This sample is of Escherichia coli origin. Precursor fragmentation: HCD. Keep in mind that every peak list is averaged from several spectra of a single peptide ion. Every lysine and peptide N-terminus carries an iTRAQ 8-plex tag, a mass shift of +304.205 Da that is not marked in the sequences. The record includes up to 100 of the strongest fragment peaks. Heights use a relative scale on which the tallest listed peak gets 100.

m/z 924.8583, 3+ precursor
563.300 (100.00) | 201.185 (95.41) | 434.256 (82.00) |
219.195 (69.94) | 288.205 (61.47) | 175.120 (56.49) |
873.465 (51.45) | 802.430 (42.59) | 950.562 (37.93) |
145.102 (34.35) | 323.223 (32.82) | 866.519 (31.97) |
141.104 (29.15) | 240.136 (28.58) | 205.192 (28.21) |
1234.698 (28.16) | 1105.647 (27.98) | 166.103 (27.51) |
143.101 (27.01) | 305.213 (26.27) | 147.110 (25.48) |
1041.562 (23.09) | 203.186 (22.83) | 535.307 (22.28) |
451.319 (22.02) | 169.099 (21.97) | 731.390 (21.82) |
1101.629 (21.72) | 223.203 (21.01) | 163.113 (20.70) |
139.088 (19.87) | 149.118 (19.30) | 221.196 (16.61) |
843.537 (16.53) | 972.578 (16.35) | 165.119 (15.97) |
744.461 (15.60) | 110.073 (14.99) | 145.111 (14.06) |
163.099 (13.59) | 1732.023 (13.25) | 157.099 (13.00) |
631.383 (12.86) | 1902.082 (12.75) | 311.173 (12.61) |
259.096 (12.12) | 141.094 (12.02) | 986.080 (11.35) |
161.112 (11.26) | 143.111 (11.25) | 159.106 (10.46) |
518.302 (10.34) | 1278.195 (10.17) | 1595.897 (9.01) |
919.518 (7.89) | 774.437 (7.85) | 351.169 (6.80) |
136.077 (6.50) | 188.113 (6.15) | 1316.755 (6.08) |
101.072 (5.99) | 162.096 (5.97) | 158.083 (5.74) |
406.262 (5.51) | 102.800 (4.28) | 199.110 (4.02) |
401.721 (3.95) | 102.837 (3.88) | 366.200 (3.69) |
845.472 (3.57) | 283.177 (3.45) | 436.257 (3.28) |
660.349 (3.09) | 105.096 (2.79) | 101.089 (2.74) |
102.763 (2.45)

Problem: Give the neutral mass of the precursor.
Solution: 2771.553 Da; that is (m/z − 1.00728) times 3.

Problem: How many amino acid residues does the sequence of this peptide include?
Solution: Residues: 20.

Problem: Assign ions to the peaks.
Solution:
* 175.120 = y1
* 288.205 = y2
* 518.302 = y4
* 631.383 = y5
* 744.461 = y6
* 843.537 = y7
* 972.578 = y8
* 1101.629 = y9
* 1732.023 = y12
* 866.519 = y12++
* 950.562 = y14++
* 986.080 = y15++
* 1105.647 = y18++
* 434.256 = b1
* 563.300 = b2
* 660.349 = b3
* 731.390 = b4
* 802.430 = b5
* 873.465 = b6
* 1041.562 = b8
* 1234.698 = b18-NH3++
* 406.262 = a1
* 535.307 = a2
* 774.437 = a5
* 845.472 = a6
* 141.104 = internal-PA-CO
* 169.099 = internal-PA
* 199.110 = internal-PT
* 240.136 = internal-PAA
* 259.096 = internal-EE
* 311.173 = internal-PAAA
* 305.213 = cleaved tag

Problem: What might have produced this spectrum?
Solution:
* EEPAAAPAPTKEEVLLTEIR 0.99

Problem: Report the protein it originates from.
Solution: Large-conductance mechanosensitive channel (mscL, P0A742), residues 107 to 126.

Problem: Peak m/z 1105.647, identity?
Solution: The peak at m/z 1105.647 is y18++: the last 18 residues (PAAAPAPTKEEVLLTEIR), charge 2+.